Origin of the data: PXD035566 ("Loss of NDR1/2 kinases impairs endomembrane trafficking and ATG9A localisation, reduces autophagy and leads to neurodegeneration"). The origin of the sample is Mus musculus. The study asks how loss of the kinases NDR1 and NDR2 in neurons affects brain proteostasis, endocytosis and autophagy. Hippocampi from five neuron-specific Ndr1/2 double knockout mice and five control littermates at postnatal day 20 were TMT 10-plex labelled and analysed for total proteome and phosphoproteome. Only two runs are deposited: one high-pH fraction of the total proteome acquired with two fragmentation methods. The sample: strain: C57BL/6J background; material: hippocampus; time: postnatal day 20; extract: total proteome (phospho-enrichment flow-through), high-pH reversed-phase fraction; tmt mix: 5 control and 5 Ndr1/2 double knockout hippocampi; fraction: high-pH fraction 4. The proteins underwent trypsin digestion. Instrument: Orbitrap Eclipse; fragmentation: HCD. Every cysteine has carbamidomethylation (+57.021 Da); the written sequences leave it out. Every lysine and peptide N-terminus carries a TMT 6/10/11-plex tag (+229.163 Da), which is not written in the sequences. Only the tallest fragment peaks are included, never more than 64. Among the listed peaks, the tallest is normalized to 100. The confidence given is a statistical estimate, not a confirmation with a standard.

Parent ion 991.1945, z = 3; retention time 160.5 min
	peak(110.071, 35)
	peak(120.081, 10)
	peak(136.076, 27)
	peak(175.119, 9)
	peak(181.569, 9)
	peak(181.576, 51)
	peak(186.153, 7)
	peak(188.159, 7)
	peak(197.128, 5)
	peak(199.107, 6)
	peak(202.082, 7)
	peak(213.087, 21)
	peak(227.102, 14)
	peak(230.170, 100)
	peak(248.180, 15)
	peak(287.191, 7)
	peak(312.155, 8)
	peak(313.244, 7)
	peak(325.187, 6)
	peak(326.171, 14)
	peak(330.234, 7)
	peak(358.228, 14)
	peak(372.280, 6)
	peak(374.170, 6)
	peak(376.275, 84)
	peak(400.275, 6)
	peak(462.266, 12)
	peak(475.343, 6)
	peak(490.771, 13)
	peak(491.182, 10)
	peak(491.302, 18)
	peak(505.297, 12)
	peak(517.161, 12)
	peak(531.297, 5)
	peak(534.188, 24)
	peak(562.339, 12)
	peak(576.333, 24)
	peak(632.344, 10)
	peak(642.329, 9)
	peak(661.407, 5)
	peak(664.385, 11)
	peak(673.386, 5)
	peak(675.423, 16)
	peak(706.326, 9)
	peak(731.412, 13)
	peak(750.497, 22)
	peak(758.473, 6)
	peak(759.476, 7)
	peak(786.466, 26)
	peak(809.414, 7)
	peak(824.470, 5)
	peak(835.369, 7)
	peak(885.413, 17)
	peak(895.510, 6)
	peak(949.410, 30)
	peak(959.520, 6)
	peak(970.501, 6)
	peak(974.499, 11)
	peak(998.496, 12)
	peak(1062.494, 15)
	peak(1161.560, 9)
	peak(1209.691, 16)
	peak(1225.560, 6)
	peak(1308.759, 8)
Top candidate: M[Oxidation]DVDENLYPDLLVGSLSDHIVLLR
Match confidence: good
Close rivals: -
Elemental formula: C129[13C]4H216N31[15N]O42S; Mass error: +1.4 ppm; Intensity explained: 35%; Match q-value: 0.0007; Residues the ladder does not order: M1-D4, P9-L12, G14-D18, H19-L23
Peak assignments:
	peak(110.071, 35) (imm. H)
	peak(120.081, 10) (?)
	peak(136.076, 27) (imm. Y)
	peak(175.119, 9) (y1)
	peak(181.569, 9) (?)
	peak(181.576, 51) (?)
	peak(186.153, 7) (?)
	peak(188.159, 7) (?)
	peak(197.128, 5) (?)
	peak(199.107, 6) (?)
	peak(202.082, 7) (?)
	peak(213.087, 21) (?)
	peak(227.102, 14) (?)
	peak(230.170, 100) (whole tag)
	peak(248.180, 15) (?)
	peak(287.191, 7) (?)
	peak(312.155, 8) (?)
	peak(313.244, 7) (?)
	peak(325.187, 6) (?)
	peak(326.171, 14) (?)
	peak(330.234, 7) (?)
	peak(358.228, 14) (?)
	peak(372.280, 6) (?)
	peak(374.170, 6) (?)
	peak(376.275, 84) (?)
	peak(400.275, 6) (?)
	peak(462.266, 12) (?)
	peak(475.343, 6) (?)
	peak(490.771, 13) (?)
	peak(491.182, 10) (?)
	peak(491.302, 18) (?)
	peak(505.297, 12) (?)
	peak(517.161, 12) (?)
	peak(531.297, 5) (?)
	peak(534.188, 24) (?)
	peak(562.339, 12) (?)
	peak(576.333, 24) (?)
	peak(632.344, 10) (?)
	peak(642.329, 9) (b4-CH4SO)
	peak(661.407, 5) (?)
	peak(664.385, 11) (?)
	peak(673.386, 5) (?)
	peak(675.423, 16) (?)
	peak(706.326, 9) (b4)
	peak(731.412, 13) (?)
	peak(750.497, 22) (y6)
	peak(758.473, 6) (?)
	peak(759.476, 7) (?)
	peak(786.466, 26) (?)
	peak(809.414, 7) (?)
	peak(824.470, 5) (?)
	peak(835.369, 7) (b5)
	peak(885.413, 17) (b6-CH4SO)
	peak(895.510, 6) (?)
	peak(949.410, 30) (b6)
	peak(959.520, 6) (?)
	peak(970.501, 6) (?)
	peak(974.499, 11) (?)
	peak(998.496, 12) (b7-CH4SO)
	peak(1062.494, 15) (b7)
	peak(1161.560, 9) (b8-CH4SO)
	peak(1209.691, 16) (y11)
	peak(1225.560, 6) (b8)
	peak(1308.759, 8) (y12)